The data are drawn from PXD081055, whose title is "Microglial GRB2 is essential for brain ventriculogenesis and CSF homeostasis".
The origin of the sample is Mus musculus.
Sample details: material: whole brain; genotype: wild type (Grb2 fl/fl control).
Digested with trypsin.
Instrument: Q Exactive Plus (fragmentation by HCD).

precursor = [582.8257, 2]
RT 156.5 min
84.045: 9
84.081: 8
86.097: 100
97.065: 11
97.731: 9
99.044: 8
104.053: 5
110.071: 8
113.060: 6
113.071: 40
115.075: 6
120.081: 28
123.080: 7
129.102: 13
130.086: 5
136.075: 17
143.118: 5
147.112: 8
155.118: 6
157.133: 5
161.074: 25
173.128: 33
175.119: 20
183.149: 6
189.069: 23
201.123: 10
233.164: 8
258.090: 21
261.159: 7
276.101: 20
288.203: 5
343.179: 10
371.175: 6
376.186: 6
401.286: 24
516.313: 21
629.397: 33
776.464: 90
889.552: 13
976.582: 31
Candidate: GMSIFLDILR
Certainty: 0.99
Close rivals: none close
Modifications: none
Formula: C53H89N13O14S
Monoisotopic mass: 1163.6373 Da
Error: -0.4 ppm
Backbone bonds with an ion: 8 of 9
Protein match: N-terminal EF-hand calcium-binding protein 1 (Necab1, Q8BG18)
Residues: 27-36
Species: Mus musculus
Neutral mass: 1163.637 Da
Residues whose order the peaks leave open: G1-M2
Fragment matches:
  86.097 immonium L/I
  104.053 immonium M
  120.081 immonium F
  161.074 a2
  173.128 int. SI-CO
  175.119 y1
  189.069 b2
  201.123 int. SI
  233.164 int. IF-CO
  258.090 b3-H2O
  261.159 int. IF
  276.101 b3
  288.203 y2
  371.175 b4-H2O
  376.186 int. FLD
  401.286 y3
  516.313 y4
  629.397 y5
  776.464 y6
  889.552 y7
  976.582 y8